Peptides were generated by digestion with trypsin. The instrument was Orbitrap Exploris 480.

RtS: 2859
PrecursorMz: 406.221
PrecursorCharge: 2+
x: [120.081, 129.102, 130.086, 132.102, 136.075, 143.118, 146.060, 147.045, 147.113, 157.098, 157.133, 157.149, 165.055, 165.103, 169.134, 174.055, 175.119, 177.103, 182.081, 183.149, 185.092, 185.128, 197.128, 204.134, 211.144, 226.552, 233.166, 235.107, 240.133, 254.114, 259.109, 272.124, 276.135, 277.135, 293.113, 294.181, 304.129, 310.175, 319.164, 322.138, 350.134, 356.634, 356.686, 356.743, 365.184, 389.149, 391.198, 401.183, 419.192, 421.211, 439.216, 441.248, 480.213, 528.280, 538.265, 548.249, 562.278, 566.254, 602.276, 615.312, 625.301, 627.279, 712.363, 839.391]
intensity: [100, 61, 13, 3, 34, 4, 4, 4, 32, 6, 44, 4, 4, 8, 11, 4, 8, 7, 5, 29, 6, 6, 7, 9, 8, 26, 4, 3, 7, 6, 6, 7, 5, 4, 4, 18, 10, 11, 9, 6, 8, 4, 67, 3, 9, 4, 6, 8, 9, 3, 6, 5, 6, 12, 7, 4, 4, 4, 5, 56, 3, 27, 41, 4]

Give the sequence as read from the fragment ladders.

The uncharged mass of the precursor at m/z 406.221 (2+) is 810.427 Da.

y series from the C-terminal end, starting value H2O + H+ (19.018):
y1 147.113: +128.095 = K
y2 294.181: +147.068 = F
y3 441.248: +147.067 = F
y4 528.280: +87.032 = S
y5 615.312: +87.032 = S
y6 712.363: +97.051 = P
Step from the final y ion to the whole peptide (MH+): 99.07 = V

We match the spectrum to VPSSFFK, calculated mass 810.428 Da.

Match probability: 99%
What each peak is:
mz,ion
120.081,imm F
129.102,y1-H2O
130.086,y1-NH3
147.113,y1
157.098,internal-PS-CO
169.134,a2
185.092,internal-PS
197.128,b2
235.107,internal-SF
254.114,internal-PSS-H2O
272.124,internal-PSS
294.181,y2
304.129,internal-SSF-H2O
322.138,internal-SSF
356.686,y6²⁺
419.192,internal-PSSF
441.248,y3
528.280,y4
615.312,y5
712.363,y6